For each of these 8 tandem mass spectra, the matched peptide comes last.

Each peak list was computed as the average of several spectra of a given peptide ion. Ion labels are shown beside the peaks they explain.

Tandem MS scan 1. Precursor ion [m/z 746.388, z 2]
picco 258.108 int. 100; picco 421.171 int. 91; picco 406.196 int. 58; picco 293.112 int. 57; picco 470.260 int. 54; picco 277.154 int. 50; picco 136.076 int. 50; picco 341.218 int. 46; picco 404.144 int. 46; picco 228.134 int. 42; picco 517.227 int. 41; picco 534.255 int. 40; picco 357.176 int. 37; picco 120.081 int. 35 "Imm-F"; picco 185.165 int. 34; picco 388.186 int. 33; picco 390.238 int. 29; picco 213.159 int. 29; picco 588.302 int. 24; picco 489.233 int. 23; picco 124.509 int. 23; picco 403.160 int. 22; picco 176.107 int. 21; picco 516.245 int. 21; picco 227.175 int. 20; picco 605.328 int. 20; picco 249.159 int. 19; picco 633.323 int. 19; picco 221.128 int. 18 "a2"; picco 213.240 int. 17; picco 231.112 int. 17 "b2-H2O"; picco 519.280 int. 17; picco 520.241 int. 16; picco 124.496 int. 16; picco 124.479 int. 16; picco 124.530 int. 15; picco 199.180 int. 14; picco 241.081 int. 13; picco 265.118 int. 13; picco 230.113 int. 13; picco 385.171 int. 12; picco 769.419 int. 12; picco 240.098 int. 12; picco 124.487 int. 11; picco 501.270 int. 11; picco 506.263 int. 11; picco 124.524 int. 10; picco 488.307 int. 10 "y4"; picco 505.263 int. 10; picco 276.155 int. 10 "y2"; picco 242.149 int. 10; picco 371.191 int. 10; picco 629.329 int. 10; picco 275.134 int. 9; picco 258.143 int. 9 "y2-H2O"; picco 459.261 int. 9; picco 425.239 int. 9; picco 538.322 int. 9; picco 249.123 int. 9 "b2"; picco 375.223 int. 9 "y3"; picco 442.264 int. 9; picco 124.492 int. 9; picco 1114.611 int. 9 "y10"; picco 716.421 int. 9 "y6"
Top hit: FTENGNIDILVEK (very likely, 90%)
Chemical formula: C66H106N16O23

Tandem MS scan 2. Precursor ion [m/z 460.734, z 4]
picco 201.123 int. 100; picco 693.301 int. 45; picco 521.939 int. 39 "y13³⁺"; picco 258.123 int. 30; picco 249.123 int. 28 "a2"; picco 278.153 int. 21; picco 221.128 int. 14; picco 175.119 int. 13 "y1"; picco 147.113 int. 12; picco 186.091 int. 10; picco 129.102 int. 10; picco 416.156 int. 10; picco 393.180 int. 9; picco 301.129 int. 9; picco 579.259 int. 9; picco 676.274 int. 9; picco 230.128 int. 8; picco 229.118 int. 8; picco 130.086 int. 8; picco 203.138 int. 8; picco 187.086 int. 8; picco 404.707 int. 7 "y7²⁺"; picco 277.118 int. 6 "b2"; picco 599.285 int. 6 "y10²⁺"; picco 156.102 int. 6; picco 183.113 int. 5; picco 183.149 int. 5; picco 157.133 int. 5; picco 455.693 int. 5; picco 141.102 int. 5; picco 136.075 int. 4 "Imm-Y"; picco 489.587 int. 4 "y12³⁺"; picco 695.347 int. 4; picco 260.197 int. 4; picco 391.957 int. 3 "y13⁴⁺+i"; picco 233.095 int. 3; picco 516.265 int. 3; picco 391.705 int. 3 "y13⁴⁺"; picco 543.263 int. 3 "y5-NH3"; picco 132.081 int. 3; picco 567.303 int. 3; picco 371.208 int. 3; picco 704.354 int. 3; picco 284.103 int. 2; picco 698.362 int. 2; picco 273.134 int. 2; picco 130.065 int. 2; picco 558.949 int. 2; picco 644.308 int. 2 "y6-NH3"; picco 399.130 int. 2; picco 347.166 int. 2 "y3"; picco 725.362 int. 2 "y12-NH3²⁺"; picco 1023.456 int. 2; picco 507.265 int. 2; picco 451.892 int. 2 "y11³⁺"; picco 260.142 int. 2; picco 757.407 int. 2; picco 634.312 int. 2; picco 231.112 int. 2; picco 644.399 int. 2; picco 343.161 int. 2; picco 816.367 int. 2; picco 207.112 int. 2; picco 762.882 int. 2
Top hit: FEPIRPYEFTGRGDR (near certain, 99%)
Chemical formula: C83H122N24O24

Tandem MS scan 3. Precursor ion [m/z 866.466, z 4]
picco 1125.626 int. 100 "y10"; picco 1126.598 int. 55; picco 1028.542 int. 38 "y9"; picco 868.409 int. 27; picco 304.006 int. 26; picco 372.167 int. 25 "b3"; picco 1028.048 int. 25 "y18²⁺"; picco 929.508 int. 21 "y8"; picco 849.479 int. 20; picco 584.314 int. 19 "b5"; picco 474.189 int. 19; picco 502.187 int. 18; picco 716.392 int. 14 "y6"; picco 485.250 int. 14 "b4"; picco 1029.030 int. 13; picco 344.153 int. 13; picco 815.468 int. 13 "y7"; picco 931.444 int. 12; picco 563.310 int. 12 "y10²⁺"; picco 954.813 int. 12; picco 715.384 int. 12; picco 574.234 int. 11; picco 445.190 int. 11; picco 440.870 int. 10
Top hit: FSHLVEPGLNWKPTFIDEVKPVNVEAVREL (very likely, 90%)
Chemical formula: C161H248N40O45

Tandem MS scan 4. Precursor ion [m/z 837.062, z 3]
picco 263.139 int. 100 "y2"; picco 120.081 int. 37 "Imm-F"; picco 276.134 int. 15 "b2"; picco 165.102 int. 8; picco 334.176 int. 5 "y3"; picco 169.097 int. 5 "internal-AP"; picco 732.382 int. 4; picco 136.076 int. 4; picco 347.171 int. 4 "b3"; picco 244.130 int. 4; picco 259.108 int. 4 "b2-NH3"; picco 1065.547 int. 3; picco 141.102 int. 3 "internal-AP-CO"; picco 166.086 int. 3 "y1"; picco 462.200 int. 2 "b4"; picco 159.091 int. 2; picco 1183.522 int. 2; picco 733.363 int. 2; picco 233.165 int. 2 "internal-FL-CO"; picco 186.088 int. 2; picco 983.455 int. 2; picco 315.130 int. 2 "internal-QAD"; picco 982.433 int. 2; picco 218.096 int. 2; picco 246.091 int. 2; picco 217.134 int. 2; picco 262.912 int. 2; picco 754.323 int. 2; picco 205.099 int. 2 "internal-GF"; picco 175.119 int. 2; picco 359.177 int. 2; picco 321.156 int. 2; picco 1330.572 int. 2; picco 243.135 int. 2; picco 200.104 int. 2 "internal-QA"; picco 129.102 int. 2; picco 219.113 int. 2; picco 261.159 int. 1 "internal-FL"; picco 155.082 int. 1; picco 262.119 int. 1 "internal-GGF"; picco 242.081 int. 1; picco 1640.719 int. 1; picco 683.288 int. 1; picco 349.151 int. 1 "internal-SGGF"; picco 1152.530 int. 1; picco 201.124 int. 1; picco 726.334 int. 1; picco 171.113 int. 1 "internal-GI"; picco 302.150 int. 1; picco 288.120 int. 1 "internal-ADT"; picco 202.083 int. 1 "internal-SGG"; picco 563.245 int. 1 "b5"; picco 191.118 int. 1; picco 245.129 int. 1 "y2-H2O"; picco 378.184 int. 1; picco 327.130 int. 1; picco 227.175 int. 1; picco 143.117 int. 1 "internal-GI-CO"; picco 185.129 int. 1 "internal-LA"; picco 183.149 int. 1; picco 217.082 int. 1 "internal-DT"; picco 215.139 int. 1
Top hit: FQADTGIDIDMHIDAASGGFLAPF (very likely, 90%)
Chemical formula: C113H165N27O36S

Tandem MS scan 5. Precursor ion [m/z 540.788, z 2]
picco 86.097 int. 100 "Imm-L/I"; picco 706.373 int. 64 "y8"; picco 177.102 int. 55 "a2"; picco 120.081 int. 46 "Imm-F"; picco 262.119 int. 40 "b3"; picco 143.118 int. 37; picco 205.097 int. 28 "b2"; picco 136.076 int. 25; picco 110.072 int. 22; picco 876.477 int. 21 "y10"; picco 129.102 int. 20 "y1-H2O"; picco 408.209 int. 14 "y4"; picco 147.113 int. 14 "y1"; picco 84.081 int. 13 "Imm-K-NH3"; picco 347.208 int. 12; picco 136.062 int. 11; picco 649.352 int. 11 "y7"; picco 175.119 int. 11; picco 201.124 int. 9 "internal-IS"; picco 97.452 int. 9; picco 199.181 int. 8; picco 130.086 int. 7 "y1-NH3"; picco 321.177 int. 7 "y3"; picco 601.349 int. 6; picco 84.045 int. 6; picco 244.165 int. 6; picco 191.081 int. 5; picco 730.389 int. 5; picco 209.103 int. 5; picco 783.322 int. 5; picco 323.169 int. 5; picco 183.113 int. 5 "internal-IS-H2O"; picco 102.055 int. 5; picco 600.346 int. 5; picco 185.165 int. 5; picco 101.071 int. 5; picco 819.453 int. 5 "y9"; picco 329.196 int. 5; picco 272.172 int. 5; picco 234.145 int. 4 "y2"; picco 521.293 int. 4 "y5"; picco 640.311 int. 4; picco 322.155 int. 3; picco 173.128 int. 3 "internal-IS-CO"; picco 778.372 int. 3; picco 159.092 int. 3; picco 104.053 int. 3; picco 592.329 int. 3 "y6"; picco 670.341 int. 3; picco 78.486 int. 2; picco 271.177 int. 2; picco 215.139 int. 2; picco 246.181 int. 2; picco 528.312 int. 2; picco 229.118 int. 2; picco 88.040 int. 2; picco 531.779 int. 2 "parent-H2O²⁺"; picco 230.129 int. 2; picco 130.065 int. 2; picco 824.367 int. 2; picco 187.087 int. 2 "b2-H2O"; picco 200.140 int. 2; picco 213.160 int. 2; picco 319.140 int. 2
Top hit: GFGIGGAISSSK (near certain, 99%)
Chemical formula: C47H77N13O16

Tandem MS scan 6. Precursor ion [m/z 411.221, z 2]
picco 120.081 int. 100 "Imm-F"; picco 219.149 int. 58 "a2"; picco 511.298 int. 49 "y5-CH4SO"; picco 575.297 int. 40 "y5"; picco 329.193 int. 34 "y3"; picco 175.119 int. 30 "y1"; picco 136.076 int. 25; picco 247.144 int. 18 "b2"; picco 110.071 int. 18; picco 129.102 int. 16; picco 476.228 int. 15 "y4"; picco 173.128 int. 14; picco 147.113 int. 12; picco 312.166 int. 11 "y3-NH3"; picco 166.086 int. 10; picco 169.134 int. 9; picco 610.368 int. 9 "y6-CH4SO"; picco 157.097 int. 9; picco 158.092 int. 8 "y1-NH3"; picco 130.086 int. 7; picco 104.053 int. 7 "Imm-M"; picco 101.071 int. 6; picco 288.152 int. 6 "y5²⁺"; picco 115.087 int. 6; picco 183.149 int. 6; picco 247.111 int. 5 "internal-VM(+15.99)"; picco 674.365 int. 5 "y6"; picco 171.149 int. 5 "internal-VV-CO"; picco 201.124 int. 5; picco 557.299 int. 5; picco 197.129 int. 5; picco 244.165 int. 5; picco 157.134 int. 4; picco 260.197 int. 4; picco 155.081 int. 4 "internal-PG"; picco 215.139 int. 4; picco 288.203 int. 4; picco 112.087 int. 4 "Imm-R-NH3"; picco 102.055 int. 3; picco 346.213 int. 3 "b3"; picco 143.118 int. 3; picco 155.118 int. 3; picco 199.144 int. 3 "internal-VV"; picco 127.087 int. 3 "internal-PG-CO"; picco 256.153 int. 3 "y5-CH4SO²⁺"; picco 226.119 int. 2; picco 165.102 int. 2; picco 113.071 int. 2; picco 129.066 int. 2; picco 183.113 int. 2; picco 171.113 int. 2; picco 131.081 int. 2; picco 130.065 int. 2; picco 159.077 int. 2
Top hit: FVVM(+15.99)PGR (near certain, 99%)
Chemical formula: C37H60N10O9S

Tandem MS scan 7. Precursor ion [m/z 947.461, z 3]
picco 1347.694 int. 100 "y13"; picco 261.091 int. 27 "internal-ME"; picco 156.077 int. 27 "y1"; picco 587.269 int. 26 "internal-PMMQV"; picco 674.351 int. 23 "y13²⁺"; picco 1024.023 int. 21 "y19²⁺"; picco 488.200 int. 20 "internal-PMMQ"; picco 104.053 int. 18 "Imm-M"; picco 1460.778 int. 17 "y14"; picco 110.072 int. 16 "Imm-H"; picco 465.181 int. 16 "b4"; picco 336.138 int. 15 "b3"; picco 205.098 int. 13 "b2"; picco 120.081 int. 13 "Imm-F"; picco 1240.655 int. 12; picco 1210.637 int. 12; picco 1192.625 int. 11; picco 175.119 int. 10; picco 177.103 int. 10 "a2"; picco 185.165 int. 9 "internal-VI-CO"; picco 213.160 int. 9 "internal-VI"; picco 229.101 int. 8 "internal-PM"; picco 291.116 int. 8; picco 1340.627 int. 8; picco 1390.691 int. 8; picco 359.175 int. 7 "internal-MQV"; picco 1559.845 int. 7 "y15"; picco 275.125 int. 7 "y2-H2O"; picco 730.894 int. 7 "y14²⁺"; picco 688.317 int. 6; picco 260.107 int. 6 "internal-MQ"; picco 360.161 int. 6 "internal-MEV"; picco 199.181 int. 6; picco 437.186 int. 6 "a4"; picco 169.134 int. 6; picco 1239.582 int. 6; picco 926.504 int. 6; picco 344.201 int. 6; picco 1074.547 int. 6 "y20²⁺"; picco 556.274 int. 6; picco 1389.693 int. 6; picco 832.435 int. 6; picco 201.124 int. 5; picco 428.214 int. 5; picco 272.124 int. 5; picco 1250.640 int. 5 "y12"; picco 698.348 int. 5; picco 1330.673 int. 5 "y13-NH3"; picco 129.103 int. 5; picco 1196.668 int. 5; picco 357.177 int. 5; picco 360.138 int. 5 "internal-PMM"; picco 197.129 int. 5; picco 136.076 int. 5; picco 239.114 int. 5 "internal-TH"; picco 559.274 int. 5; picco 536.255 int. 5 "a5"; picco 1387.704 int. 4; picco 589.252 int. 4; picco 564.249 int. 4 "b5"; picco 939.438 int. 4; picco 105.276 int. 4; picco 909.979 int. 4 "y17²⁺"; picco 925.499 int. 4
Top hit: GFMEVETPMMQVIPGGASARPFITHH (very likely, 90%)
Chemical formula: C126H194N34O35S3

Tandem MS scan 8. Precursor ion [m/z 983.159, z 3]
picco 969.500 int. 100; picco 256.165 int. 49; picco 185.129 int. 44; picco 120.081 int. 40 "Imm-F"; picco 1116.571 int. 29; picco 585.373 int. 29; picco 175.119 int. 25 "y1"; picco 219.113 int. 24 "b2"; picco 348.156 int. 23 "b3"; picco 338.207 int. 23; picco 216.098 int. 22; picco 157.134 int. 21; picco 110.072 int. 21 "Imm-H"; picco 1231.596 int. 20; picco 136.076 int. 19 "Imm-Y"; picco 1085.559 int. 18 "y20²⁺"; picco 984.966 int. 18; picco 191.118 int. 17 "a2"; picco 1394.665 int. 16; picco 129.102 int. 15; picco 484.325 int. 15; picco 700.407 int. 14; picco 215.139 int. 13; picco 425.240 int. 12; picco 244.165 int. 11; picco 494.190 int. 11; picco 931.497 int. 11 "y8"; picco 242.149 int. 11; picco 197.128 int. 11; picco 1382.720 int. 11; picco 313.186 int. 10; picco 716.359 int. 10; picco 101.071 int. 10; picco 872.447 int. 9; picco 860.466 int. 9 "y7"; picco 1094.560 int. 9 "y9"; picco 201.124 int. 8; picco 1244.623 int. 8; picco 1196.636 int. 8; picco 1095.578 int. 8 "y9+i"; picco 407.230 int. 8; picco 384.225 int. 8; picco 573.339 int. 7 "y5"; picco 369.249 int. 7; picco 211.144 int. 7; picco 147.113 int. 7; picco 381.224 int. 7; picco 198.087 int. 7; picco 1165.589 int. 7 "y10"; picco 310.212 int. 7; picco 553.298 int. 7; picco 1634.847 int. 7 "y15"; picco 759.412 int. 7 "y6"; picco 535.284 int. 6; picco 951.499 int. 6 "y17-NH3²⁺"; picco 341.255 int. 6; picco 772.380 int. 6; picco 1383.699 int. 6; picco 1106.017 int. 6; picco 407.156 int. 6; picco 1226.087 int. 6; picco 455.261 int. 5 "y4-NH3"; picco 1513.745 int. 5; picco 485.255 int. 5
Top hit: FAEISTEPGPHFGLGLEAYATWTSPIR (very likely, 90%)
Chemical formula: C137H199N33O40

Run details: Sample source (organism): Escherichia coli. The fragments were produced by HCD.